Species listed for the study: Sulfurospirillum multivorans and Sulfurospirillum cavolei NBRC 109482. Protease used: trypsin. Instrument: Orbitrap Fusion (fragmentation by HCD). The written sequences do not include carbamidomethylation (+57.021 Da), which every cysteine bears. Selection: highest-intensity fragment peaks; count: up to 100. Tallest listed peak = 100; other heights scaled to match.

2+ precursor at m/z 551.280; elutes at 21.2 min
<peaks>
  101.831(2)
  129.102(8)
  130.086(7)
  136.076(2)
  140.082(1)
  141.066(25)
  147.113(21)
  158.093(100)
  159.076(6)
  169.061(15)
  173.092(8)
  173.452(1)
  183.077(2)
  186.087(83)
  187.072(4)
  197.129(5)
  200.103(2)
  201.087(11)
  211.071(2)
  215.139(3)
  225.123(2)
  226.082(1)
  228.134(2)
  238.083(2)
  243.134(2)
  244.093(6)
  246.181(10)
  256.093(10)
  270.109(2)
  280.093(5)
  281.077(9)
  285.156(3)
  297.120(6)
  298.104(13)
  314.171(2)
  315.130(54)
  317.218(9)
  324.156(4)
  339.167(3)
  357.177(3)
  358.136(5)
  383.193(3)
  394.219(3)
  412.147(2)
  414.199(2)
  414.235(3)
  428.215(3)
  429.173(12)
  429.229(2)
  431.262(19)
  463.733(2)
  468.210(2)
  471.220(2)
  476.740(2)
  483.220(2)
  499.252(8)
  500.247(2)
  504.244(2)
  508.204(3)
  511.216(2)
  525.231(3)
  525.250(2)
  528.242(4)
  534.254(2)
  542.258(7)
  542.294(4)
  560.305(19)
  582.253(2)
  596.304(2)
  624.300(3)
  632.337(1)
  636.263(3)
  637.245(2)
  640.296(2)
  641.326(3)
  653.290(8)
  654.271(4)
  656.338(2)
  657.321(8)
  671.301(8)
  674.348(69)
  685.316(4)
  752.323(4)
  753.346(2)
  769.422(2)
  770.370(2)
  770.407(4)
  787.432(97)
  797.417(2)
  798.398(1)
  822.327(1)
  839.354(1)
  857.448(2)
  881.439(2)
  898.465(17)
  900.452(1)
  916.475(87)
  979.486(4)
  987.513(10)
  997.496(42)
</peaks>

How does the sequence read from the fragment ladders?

A precursor at m/z 551.280 with charge 2+ means a neutral mass of 1100.545 Da.

y-ion ladder, read starting at the C-terminus, from H2O plus a proton (19.018):
y1 147.113: +128.095 = K
y2 246.181: +99.068 = V
y3 317.218: +71.037 = A
y4 431.262: +114.044 = N
y5 560.305: +129.043 = E
y6 674.348: +114.043 = N
y7 787.432: +113.084 = L/I
y8 916.475: +129.043 = E
y9 987.513: +71.038 = A
Beyond the last y ion, up to the whole peptide (MH+): 114.04 = N

b series from the N-terminal end, starting value H+ (1.007):
b2 186.087: +185.080 = possibly A + N, or G + Q
b3 315.130: +129.043 = E
b4 428.215: +113.085 = L/I
b5 542.258: +114.043 = N
b6 671.301: +129.043 = E

Answer: the peptide is NAELNENAVK, with calculated mass 1100.546 Da. The mass differences alone cannot distinguish L from I.

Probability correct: 0.99
What each peak is: a2 158.093, y7 787.432, y8 916.475, b2 186.087, y6 674.348, b3 315.130, y1 147.113, y4 431.262, y5 560.305, y8-18 898.465, b2-17 169.061, b3-17 298.104, internal NENA 429.173, internal AE 201.087, y9 987.513, y2 246.181, y3 317.218, b6-18 653.290, internal AE-28 173.092, y1-18 129.102, b6 671.301, y6-17 657.321, y1-17 130.086, b5 542.258, internal NE 244.093, b3-18 297.120, internal NEN 358.136, y5-18 542.294, b6-17 654.271, y7-17 770.407, internal ELN-18 339.167, internal EL-28 215.139, b4 428.215, internal ELN 357.177, y4-17 414.235, internal NAV 285.156, b5-17 525.231, y7^2+ 394.219, internal LN 228.134, internal EL-18 225.123, y6-18 656.338, y7-18 769.422, internal EL 243.134, internal AEL 314.171, internal AE-18 183.077, internal LNEN 471.220, internal ENAV 414.199, b8-17 839.354, internal NE-18 226.082